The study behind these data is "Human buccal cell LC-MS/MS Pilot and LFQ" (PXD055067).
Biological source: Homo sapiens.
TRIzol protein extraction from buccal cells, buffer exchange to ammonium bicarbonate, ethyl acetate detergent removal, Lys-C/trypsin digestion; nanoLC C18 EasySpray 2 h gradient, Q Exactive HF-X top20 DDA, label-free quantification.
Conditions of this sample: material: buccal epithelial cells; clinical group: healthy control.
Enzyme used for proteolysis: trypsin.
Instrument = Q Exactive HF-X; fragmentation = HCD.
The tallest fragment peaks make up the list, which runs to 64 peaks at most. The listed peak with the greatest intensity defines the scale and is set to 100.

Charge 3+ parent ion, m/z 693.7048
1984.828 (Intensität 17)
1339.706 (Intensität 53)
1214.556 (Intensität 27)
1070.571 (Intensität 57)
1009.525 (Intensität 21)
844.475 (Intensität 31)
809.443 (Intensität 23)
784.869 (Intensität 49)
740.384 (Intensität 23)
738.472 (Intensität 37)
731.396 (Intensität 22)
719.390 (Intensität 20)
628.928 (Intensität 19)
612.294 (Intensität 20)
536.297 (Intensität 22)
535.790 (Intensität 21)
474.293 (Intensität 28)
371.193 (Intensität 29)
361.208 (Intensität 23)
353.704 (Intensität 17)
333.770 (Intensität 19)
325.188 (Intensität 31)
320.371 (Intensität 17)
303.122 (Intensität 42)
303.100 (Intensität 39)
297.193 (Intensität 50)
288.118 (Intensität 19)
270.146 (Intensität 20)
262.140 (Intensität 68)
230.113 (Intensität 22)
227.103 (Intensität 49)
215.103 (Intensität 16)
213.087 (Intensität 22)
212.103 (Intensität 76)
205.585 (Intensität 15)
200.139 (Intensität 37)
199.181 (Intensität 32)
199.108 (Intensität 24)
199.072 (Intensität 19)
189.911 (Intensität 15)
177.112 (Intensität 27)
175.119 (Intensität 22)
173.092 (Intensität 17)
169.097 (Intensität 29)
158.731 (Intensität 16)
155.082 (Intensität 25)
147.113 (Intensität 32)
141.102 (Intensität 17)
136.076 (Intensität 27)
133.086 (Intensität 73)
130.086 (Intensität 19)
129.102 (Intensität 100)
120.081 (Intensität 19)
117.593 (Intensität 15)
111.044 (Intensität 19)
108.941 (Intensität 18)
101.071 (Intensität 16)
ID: PGGLSEAKPATPEIQEIVDK, almost certain, 99%
Modifications: none; Chemical formula: C91H151N23O32; Theoretical neutral mass: 2078.0895 Da; Error: +1.5 ppm; Bonds covered: 12 of 19; Taxon: Homo sapiens; Residues the ladder does not order: P1-G2, S5-A7, P9-T11, P12-E13, Q15-E16
Peak labels: immonium Q = 101.071, y_1-H2O = 129.102, y_1-NH3 = 130.086, y_1 = 147.113, b_2 = 155.082, b_3 = 212.103, y_2 = 262.140, int PAT = 270.146, int SEA = 288.118, a_4 = 297.193, b_4 = 325.188, y_3 = 361.208, int EIQ = 371.193, y_4 = 474.293, y_9(2+) = 535.790, y_9(2+) iso1 = 536.297, b_7 = 612.294, y_6 = 731.396, y_7 = 844.475, b_11 = 1009.525, y_9 = 1070.571, y_12 = 1339.706